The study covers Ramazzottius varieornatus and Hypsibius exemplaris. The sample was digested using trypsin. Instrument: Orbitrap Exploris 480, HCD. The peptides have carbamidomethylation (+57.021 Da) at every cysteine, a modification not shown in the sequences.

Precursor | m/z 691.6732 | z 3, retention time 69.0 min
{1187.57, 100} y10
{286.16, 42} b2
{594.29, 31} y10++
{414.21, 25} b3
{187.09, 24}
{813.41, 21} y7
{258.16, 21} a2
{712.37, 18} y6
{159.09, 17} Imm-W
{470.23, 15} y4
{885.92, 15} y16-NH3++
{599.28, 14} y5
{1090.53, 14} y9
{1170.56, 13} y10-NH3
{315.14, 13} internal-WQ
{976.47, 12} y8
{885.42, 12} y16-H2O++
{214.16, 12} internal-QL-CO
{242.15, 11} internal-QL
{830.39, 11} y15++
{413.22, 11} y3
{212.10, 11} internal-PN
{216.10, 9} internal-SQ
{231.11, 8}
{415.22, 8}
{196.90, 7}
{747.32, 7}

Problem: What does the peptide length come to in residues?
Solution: Its length is 18 residues.

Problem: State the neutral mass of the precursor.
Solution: It comes to 2071.998 Da, via (m/z − 1.00728) × 3.

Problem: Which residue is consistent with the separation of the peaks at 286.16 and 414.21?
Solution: The spacing of 128.05 matches glutamine (Q), whose residue mass is 128.06.

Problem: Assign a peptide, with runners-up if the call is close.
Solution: VWQLGSSQPNYTLEGHEK (confidence 99%)

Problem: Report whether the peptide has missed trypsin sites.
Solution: Missed cleavages: none.

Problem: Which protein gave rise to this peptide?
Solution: Coatomer subunit beta' (RvY_08975-1, A0A1D1V7Q2, Ramazzottius varieornatus), residues 169 to 186.

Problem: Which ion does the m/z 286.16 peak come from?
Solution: You are looking at b2 at m/z 286.16, which corresponds to the first 2 residues (VW), charge 1+.